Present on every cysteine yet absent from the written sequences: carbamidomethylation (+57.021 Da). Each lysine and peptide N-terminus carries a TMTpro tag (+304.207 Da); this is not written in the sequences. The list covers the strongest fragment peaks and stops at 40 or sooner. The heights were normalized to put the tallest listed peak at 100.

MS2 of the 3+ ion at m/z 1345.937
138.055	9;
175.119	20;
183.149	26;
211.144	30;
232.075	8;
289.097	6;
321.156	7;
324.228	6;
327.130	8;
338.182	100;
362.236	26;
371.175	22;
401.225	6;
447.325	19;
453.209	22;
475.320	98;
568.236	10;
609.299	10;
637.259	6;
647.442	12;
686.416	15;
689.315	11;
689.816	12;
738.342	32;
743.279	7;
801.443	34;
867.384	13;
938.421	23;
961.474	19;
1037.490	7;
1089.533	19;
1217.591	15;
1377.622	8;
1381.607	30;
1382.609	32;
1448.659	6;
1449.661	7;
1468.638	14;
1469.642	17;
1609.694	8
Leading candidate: GLPNDCQQCACPLISSSNNFSPSCVAEGLDDYR (0.99)
Formula: C160[13C]7H260N46[15N]2O60S4; Monoisotopic mass: 4034.7828 Da; Matched intensity: 91%; Backbone bonds with an ion: 19 of 32; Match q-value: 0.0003; Protein's organism: Homo sapiens; Neutral mass: 4034.789 Da; Order not shown by the fragments: P3-N4, C11-F20, P22-C24, G28-L29
Fragment ions:
138.055	9 "?";
175.119	20 "y1";
183.149	26 "int(LP-CO)";
211.144	30 "int(LP)";
232.075	8 "int(CA)";
289.097	6 "int(CQ)";
321.156	7 "y2-NH3";
324.228	6 "int(PLI)";
327.130	8 "int(PND)";
338.182	100 "y2";
362.236	26 "b1";
371.175	22 "int(CPL)";
401.225	6 "?";
447.325	19 "a2";
453.209	22 "y3";
475.320	98 "b2";
568.236	10 "y4";
609.299	10 "?";
637.259	6 "?";
647.442	12 "?";
686.416	15 "b4";
689.315	11 "?";
689.816	12 "?";
738.342	32 "y6";
743.279	7 "int(PNDCQQ)";
801.443	34 "b5";
867.384	13 "y7";
938.421	23 "y8";
961.474	19 "b6";
1037.490	7 "y9";
1089.533	19 "b7";
1217.591	15 "b8";
1377.622	8 "b9";
1381.607	30 "y12";
1382.609	32 "y12 13C";
1448.659	6 "b10";
1449.661	7 "b10 13C";
1468.638	14 "y13";
1469.642	17 "y13 13C";
1609.694	8 "?"

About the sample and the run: The sample analysed here came from Homo sapiens. Protein cleavage by trypsin. MS/MS on Orbitrap Exploris 480, fragmentation by HCD.